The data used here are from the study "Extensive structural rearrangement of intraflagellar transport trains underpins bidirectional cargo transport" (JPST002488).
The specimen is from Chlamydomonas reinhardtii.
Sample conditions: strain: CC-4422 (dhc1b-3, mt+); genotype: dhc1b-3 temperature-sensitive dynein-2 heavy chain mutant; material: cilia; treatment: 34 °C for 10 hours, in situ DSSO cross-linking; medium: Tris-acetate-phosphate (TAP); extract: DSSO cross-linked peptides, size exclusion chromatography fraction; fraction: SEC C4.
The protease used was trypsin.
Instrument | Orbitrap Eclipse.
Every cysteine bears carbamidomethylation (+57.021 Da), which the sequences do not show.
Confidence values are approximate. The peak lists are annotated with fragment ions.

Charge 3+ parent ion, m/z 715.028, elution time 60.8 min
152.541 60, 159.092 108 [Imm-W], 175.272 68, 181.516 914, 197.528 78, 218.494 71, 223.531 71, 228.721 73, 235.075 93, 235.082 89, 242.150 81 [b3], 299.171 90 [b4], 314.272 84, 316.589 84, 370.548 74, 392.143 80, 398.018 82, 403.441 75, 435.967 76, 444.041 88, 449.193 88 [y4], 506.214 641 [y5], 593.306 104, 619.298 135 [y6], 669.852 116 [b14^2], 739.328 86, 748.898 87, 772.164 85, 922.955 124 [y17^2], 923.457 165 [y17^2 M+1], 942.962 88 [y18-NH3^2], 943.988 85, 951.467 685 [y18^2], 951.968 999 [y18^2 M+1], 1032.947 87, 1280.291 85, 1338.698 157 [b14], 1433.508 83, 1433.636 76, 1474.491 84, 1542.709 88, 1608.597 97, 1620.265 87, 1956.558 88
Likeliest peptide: AGLGGSSVRPLVDEWLGGGCR
Certainty: 0.90
Alternatives: none
Modifications: only the fixed ones | Calculated monoisotopic mass: 2142.0640 Da | Bond coverage: 6 of 20 | From protein: Nuclear pore protein (CHLRE_17g717800v5, A0A2K3CQ27) | Location: 407-427 | Taxon: Chlamydomonas reinhardtii | Residues whose order the peaks leave open: A1-L3, G5-E14, G18-R21